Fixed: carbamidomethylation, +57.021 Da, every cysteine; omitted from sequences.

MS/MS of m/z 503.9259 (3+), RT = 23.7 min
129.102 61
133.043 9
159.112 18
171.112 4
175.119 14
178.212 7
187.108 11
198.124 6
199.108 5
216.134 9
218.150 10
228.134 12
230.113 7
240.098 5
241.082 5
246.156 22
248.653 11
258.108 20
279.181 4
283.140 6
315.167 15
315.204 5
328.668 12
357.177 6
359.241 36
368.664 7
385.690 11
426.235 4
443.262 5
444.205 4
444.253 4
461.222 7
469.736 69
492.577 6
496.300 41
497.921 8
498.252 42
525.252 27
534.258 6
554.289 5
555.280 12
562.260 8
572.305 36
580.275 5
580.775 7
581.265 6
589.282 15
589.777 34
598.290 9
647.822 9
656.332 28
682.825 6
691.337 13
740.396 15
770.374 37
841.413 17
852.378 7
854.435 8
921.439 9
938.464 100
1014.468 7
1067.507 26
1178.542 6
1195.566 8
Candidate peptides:
* KSVQEPANCHLAR [confident, 99%]
Mods: only the fixed ones | Monoisotopic mass: 1508.7518 Da | Error: +2.7 ppm | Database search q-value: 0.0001 | Protein match: Serotransferrin (TF, F7DHR8) | Location: 588-600 | Precursor neutral mass: 1508.756 Da
Annotated peaks:
y8	938.46
y8++	469.74
p-NH3+++	498.25
y4	496.30
y6	770.37
b5	572.31
y3	359.24
y10-NH3++	589.78
y5	656.33
y9-H2O++	525.25
y9	1067.51
y2	246.16
int. QE	258.11
int. SV-CO	159.11
y7	841.41
y10-H2O++	589.28
int. SVQ	315.17
b7	740.40
y1	175.12
y12++	691.34
int. VQ	228.13
y5++	328.67
b5-NH3	555.28
y6++	385.69
y4++	248.65
int. SV	187.11
b2	216.13
y11++	647.82
y10++	598.29
imm(C(cam))	133.04
y8-NH3	921.44
y10	1195.57
b8	854.44
p-H2O+++	497.92
b9	1014.47
y8-NH3++	461.22
int. QE-CO	230.11
y12-NH3++	682.83
int. VQE	357.18
y10-NH3	1178.54
b2-H2O	198.12
y9++	534.26
int. PAN	283.14
b2-NH3	199.11
b4	443.26
b3	315.20
b5-H2O	554.29
int. QE-H2O	240.10
b4-NH3	426.24

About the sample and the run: The sample was prepared from Macaca mulatta. Proteins were proteolysed with trypsin. Tandem mass spectra were obtained on Orbitrap Fusion Lumos by means of HCD fragmentation.